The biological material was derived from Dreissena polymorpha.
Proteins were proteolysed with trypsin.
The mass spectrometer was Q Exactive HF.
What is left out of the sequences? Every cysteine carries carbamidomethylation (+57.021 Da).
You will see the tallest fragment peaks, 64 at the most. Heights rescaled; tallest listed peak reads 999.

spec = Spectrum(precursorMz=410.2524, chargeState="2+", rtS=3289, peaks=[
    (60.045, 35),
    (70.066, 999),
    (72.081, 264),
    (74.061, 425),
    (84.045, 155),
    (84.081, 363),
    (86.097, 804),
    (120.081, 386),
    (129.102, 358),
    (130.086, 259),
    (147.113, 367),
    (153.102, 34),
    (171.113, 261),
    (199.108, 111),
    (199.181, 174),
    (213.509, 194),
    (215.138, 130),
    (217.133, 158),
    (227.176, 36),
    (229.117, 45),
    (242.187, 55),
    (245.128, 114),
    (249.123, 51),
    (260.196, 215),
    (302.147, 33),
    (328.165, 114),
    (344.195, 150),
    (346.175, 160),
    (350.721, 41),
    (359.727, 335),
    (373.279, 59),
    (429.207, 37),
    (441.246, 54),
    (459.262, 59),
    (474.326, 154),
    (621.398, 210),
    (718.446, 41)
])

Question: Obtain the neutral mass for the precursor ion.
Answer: Applying (m/z − 1.00728) × 2 yields 818.490 Da.

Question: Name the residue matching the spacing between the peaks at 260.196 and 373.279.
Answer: That is a gap of 113.083, so it matches leucine or isoleucine (L/I) (residue mass 113.084).

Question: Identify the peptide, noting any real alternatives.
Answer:
* TPFTILK, probability 0.99

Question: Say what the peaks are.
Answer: 70.07 (P immonium), 74.06 (a1+), 84.08 (K-NH3 immonium), 86.10 (L/I immonium), 120.08 (F immonium), 129.10 (y1-H2O+), 130.09 (y1-NH3+), 147.11 (y1+), 171.11 (a2+), 199.11 (b2+), 199.18 (int IL-CO), 215.14 (int TI), 217.13 (int PF-CO), 227.18 (int IL), 242.19 (y2-H2O+), 245.13 (int PF), 249.12 (int FT), 260.20 (y2+), 328.17 (b3-H2O+), 346.18 (b3+), 350.72 (y6-H2O++), 359.73 (y6++), 373.28 (y3+), 429.21 (b4-H2O+), 474.33 (y4+), 621.40 (y5+), 718.45 (y6+)

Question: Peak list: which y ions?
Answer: y1, y2, y3, y4, y5 and y6.

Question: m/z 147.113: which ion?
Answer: The peak at m/z 147.113 is the ion y1+, which here means the last residue (K), charge 1+.

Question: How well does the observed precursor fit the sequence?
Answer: Theory gives m/z 410.2524; the error is then +0.1 ppm.

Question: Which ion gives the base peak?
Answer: The ion P immonium gives the peak at m/z 70.066; it corresponds to the immonium ion of proline.